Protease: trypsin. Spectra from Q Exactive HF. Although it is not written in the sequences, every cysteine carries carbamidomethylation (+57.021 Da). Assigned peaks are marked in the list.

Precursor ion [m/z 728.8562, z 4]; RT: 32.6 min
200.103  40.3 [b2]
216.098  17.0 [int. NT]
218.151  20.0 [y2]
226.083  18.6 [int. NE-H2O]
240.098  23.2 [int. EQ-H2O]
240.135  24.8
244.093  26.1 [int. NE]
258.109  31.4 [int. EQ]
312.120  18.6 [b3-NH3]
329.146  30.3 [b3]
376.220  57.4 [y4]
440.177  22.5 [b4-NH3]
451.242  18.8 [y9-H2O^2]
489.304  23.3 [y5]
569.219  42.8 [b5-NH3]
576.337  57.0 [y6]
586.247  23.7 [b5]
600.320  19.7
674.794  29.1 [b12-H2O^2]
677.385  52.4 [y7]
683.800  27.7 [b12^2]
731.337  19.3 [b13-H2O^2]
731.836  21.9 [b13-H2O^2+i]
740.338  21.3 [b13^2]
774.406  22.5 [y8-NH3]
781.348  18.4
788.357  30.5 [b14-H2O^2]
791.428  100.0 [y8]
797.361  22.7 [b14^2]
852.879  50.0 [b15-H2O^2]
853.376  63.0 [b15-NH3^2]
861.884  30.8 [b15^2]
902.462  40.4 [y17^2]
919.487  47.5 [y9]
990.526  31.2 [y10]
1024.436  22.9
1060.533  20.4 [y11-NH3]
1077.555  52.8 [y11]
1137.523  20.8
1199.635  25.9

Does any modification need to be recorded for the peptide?
No, none.

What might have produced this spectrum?
1) QAEQELSDAHEQLNELSAQNTSISAAK	99%

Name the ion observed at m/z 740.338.
The peak at m/z 740.338 is the ion b13^2, which here means the first 13 residues (QAEQELSDAHEQL), charge 2+.